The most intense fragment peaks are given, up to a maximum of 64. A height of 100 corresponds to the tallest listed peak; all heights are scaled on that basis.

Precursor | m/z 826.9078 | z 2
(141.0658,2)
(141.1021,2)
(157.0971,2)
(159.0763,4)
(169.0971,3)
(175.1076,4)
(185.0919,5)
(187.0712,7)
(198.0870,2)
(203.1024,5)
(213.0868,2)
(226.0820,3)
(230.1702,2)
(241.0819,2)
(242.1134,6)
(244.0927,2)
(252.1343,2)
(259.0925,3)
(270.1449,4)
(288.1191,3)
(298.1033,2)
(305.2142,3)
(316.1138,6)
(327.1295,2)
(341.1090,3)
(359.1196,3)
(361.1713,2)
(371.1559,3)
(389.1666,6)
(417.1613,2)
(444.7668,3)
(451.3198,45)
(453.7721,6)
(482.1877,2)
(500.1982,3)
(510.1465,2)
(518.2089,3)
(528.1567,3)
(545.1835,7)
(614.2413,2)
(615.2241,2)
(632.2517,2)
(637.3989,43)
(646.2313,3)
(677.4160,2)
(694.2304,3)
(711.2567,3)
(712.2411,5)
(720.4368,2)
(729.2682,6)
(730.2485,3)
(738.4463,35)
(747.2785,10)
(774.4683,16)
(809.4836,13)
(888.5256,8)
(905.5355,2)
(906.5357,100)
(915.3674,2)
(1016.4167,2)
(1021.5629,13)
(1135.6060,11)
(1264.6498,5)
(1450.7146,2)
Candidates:
#1 TTGEENDPATWK[+304.2071] - secure, 99%
Modifications: a TMTpro tag on K12 | Precursor mass error: -0.2 ppm | Organism: Mus musculus | Neutral mass: 1651.801 Da | Order not shown by the fragments: G3-E4
Assigned peaks:
- y5, 906.5357
- y1, 451.3198
- y2, 637.3989
- y3, 738.4463
- y6, 1021.5629
- y4, 809.4836
- y7, 1135.6060
- b7, 747.2785
- y5-H2O, 888.5256
- int(GE), 187.0712
- b3-H2O, 242.1134
- b7-H2O, 729.2682
- int(GEE), 316.1138
- b4, 389.1666
- b2, 203.1024
- y8, 1264.6498
- b2-H2O, 185.0919
- int(TG), 159.0763
- a2, 175.1076
- int(PAT), 270.1449
- b5-H2O, 500.1982
- b5, 518.2089
- b7-NH3, 730.2485
- int(END), 359.1196
- int(TGE), 288.1191
- b4-H2O, 371.1559
- tag ion, 305.2142
- int(PA), 169.0971
- int(EN-H2O), 226.0820
- int(EE), 259.0925
- int(END-H2O), 341.1090
- int(TGEE), 417.1613
- b6, 632.2517
- a4, 361.1713
- int(PA-CO), 141.1021
- int(PAT-H2O), 252.1343
- int(TG-H2O), 141.0658
- int(DP), 213.0868
- b6-NH3, 615.2241
- b9, 915.3674
- y3-H2O, 720.4368
- int(NDP), 327.1295
- int(EN), 244.0927
- b6-H2O, 614.2413
- y10, 1450.7146
- int(EE-H2O), 241.0819
- int(GEE-H2O), 298.1033
- b10, 1016.4167

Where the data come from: The sample originates from Mus musculus. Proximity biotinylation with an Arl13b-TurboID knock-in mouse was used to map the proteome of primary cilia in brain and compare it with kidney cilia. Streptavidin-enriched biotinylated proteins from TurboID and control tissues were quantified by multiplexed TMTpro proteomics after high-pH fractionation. Recorded for this sample: extract: streptavidin-enriched biotinylated proteins; fraction: fraction 2. The proteins had been digested by trypsin. The method of fragmentation was HCD.